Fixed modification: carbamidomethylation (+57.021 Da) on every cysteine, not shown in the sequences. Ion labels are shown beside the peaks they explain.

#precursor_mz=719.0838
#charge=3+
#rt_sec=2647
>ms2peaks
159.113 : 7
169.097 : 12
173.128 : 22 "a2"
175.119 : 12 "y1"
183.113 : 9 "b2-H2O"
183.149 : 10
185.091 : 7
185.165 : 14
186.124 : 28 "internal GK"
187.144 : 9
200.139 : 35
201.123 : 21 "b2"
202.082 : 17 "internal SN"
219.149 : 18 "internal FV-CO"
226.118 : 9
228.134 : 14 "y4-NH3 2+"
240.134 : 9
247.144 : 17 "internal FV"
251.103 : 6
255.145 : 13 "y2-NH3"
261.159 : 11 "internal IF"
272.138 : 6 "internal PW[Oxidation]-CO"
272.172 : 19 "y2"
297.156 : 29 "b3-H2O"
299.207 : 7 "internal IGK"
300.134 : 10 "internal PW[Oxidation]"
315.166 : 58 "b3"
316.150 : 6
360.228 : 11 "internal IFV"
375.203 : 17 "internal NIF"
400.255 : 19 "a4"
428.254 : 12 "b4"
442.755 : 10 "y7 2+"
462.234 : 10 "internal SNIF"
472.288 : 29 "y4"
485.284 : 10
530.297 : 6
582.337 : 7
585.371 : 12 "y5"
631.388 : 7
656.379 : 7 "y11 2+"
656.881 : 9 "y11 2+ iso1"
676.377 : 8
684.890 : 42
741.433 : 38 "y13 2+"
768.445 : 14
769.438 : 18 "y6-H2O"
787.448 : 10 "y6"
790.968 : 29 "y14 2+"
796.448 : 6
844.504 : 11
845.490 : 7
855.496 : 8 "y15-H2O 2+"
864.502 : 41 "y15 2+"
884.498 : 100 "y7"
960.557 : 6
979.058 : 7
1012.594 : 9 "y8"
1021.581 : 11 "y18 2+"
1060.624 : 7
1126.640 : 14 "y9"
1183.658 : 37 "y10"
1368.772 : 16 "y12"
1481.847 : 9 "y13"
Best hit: LSNIFVIGKGNKPW[Oxidation]ISLPR
Probability correct: 0.90
Mods: oxidation on W14 | Molecular formula: C101H163N27O25 | Calculated mass: 2154.2313 Da | Intensity explained: 75% | Protein match: Small ribosomal subunit protein eS4, X isoform (RPS4X, P62701) | Protein's organism: Homo sapiens | Residues whose order the peaks leave open: S16-L17

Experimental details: Source species: Homo sapiens. Peptides were generated by digestion with trypsin. The peptide ions were fragmented by HCD; the mass spectrometer was Orbitrap Fusion Lumos.